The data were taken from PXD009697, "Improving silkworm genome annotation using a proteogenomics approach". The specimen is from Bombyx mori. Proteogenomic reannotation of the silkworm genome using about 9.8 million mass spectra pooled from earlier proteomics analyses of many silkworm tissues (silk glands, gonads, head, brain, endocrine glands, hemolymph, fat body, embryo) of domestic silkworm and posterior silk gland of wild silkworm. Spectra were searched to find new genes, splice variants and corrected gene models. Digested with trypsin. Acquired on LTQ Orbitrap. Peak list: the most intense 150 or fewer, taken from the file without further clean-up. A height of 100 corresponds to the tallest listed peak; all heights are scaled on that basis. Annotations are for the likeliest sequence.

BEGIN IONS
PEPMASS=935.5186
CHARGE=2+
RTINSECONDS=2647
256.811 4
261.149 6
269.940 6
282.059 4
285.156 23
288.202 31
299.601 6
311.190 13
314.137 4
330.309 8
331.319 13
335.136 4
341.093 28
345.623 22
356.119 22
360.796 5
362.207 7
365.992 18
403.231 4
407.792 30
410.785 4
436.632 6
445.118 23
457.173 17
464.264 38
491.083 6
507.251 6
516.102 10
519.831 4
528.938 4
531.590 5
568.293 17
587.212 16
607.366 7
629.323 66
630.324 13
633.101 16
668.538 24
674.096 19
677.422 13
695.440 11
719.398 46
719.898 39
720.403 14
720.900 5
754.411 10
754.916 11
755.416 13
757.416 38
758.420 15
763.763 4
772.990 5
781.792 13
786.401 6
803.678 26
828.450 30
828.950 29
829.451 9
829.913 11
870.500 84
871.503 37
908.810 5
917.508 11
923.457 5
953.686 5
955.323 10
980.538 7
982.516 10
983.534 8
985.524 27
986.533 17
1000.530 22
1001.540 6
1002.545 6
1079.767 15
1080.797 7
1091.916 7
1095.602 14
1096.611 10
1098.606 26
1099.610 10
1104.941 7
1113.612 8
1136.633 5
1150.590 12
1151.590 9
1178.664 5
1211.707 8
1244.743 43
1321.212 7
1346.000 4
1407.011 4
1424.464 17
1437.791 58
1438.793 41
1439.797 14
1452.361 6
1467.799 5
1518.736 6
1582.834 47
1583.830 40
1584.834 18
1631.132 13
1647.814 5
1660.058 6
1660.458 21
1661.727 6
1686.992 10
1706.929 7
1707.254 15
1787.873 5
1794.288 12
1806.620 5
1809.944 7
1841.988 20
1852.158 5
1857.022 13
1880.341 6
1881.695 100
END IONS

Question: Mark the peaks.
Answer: 870.500 y7 | 629.323 y5 | 1437.791 y12 | 1582.834 b14 | 719.398 y12^2+ | 1438.793 y12 13C | 1583.830 b14 13C | 719.898 y12^2+ 13C | 757.416 y6 | 871.503 y7 13C | 288.202 y2 | 828.450 y14^2+ | 828.950 y14^2+ 13C | 985.524 y8 | 1098.606 y9 | 1000.530 b9 | 1584.834 b14 13C2 | 568.293 internal PEILD | 986.533 y8 13C | 758.420 y6 13C | 720.403 y12^2+ 13C2 | 1439.797 y12 13C2 | 1095.602 b10-H2O | 630.324 y5 13C | 755.416 y13^2+ 13C | 754.916 y13^2+ | 1099.610 y9 13C | 754.411 b7-H2O | 1096.611 b10-H2O 13C | 982.516 b9-H2O | 829.451 y14^2+ 13C2 | 1113.612 b10 | 1211.707 y10 | 362.207 b3 | 1001.540 b9 13C | 1002.545 b9 13C2 | 1467.799 b13 | 720.900 y12^2+ 13C3 | 403.231 y3

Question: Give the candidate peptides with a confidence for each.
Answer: TIFAPEILDIKPEDLR
Confidence: 0.99

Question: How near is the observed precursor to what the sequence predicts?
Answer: m/z calculated: 935.5197. Resulting error: -1.1 ppm.

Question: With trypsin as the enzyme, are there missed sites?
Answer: Zero missed sites.

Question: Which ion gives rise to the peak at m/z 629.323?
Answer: Ion y5 is the peak at m/z 629.323: the last 5 residues (PEDLR), charge 1+.